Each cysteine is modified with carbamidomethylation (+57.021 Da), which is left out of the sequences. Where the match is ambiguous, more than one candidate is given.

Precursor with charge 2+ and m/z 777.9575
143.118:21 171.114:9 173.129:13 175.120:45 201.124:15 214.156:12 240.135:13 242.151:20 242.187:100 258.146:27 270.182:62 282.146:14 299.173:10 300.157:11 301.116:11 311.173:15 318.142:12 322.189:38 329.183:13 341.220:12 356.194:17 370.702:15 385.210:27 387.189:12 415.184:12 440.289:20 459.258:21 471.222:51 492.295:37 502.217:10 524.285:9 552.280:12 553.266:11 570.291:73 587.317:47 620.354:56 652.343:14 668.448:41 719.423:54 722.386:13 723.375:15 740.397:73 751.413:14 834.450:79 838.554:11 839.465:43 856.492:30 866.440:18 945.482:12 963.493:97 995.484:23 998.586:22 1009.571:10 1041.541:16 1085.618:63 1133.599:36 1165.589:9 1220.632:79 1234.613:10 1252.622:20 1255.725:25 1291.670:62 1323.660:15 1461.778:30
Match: SLVK[Acetyl]SCK[Acetyl]PLK[Acetyl]LR
ID confidence: 40%
Interpreted peaks:
143.118	Imm-K(ac)
173.129	a2
175.120	y1
201.124	b2
668.448	y5
838.554	y6
998.586	y7
1085.618	y8
1255.725	y9

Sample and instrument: The biological material was derived from Saccharomyces cerevisiae. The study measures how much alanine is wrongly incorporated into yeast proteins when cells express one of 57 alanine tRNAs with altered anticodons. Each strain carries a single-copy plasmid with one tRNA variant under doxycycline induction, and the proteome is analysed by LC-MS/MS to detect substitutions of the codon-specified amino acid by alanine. Conditions of this sample: material: cells; medium: medium lacking leucine and uracil. The protein sample was treated with trypsin for digestion. MS instrument: Orbitrap Eclipse | fragmentation: HCD.